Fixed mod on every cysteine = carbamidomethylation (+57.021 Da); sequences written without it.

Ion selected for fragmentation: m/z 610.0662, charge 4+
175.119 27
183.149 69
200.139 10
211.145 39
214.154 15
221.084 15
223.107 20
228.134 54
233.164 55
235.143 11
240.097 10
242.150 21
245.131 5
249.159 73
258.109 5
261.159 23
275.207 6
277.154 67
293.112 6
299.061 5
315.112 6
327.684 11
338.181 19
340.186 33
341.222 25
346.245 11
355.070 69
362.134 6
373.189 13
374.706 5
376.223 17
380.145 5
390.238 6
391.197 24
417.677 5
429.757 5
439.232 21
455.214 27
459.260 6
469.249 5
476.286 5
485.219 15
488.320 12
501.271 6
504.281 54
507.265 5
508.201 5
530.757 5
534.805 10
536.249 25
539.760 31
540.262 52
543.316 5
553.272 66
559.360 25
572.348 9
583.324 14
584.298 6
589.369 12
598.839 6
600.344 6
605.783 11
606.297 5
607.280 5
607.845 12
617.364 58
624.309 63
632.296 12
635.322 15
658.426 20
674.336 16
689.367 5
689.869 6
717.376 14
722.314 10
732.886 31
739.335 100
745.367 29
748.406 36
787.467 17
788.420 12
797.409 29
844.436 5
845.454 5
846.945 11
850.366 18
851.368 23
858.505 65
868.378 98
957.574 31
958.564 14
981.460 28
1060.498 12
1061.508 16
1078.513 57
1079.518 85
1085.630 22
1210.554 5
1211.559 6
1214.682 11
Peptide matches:
- FIVGPCAVESYEQVAEVAAAAKK (almost certain, 99%)
PTMs: only the fixed ones
Elemental formula: C109H173N27O34S
Cleavages seen: 16 of 22
Protein match: Protein AroA(G) (aroA, P39912)
Location: 121-143
Taxon: Bacillus subtilis
Neutral mass: 2436.236 Da
Peaks accounted for:
* 233.16 = a2
* 242.15 = internal VAA
* 261.16 = b2
* 275.21 = y2
* 315.11 = internal GPC
* 346.25 = y3
* 362.13 = internal ESY-18
* 380.15 = internal ESY
* 429.76 = y9^2
* 488.32 = y5
* 508.20 = internal SYEQ
* 534.81 = y11-17^2
* 543.32 = y11^2
* 559.36 = y6
* 598.84 = y12-18^2
* 607.85 = y12^2
* 658.43 = y7
* 674.34 = b6
* 689.37 = y13^2
* 689.87 = y13^2 iso1
* 717.38 = a7
* 732.89 = y14^2
* 745.37 = b7
* 787.47 = y8
* 788.42 = y15-18^2
* 797.41 = y15^2
* 844.44 = b8
* 846.95 = y16^2
* 858.51 = y9
* 957.57 = y10
* 1060.50 = b10
* 1085.63 = y11
* 1214.68 = y12
Probable co-eluting peptide: LYVQIMPLEDANTYR/3 at m/z 609.31, with y1 175.12, b2 277.15, y2 338.18, b3 376.22, y3 439.23, b4 504.28, y4 553.27, b5 617.36, y5 624.31, y6 739.34, b6 748.41, b7 845.45, y7 868.38, y8 981.46, y9 1078.51

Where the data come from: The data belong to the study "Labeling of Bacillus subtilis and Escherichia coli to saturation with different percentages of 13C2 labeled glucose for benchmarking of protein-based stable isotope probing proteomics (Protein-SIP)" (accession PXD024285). Species listed for the study: Escherichia coli and Bacillus subtilis subsp. subtilis 6051-HGW. Sample details: strain: ATCC 6051; material: cells; medium: Bacillus minimal medium with glucose; treatment: glucose-2-13C labeling; dose: 0% 13C2 glucose (natural abundance). Digested with trypsin. Run on Q Exactive Plus, fragmented with HCD.